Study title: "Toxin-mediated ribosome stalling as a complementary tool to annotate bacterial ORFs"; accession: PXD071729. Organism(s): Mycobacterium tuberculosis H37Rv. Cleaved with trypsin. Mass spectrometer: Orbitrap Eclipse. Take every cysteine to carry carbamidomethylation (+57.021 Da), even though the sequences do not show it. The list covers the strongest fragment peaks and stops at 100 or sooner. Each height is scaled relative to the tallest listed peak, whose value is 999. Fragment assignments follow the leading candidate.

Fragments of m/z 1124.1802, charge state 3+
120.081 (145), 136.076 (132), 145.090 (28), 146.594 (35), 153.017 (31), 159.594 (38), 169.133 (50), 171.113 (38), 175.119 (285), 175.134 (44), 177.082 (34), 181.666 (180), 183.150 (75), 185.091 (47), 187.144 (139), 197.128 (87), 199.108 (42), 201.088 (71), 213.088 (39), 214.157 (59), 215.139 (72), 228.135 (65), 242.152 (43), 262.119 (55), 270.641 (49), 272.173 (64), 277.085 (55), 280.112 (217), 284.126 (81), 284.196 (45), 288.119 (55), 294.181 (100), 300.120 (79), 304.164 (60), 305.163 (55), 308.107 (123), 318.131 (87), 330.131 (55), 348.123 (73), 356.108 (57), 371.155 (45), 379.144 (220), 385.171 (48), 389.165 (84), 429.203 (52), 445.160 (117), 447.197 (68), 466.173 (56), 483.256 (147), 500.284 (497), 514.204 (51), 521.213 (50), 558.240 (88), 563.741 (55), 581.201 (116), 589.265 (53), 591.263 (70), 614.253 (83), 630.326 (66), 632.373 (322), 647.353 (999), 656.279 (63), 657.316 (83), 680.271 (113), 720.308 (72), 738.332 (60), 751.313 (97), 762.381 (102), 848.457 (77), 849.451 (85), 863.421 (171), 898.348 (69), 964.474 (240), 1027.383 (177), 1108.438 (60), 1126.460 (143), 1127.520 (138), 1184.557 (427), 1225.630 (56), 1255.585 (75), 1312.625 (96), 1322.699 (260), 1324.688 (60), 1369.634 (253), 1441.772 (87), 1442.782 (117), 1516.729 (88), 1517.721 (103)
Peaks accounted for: imm. F 120.081 | imm. Y 136.076 | internal PV-CO 169.133 | internal VA 171.113 | y1 175.119 | internal PV 197.128 | internal QL-CO 214.157 | internal VQ 228.135 | internal QL 242.152 | internal FGG 262.119 | internal M(ox)E 277.085 | a2 280.112 | internal TDA 288.119 | internal TTD-H2O 300.120 | y2 304.164 | b2 308.107 | internal TTD 318.131 | internal AM(ox)E 348.123 | b3 379.144 | internal TTDA 389.165 | b4 466.173 | y4-NH3 483.256 | y4 500.284 | b5 581.201 | y5-NH3 630.326 | y5 647.353 | b6 680.271 | b7 751.313 | y6 762.381 | y7 863.421 | b8 898.348 | y8 964.474 | b9 1027.383 | b10-H2O 1108.438 | b10 1126.460 | y9 1127.520 | y10 1184.557 | y11 1255.585 | y12 1312.625 | y13 1369.634 | y14 1516.729 | y14 M+1 1517.721
Candidates, best first:
- CFASDVAM(ox)EVTTDAVQLFGGAGYTTDFPVER	secure
Modifications: oxidation on M8 | Calculated mass: 3369.5170 Da | Intensity explained: 64% | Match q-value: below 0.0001 | Source protein: Probable acyl-CoA dehydrogenase FadE25 (fadE25, P9WQG1) | Species: Mycobacterium tuberculosis | Observed mass: 3369.519 Da | Stretches of unproven order: C1-F2, T11-L17, P28-V29
Another precursor seems to contribute: AEEDLVVDYAGEPLTIAFNPTYLTDGLSSLR, 3+, precursor 1123.90. Ions: b2 201.088 | b3 330.131 | b4 445.160 | b5 558.240 | y6 632.373 | y12 1322.699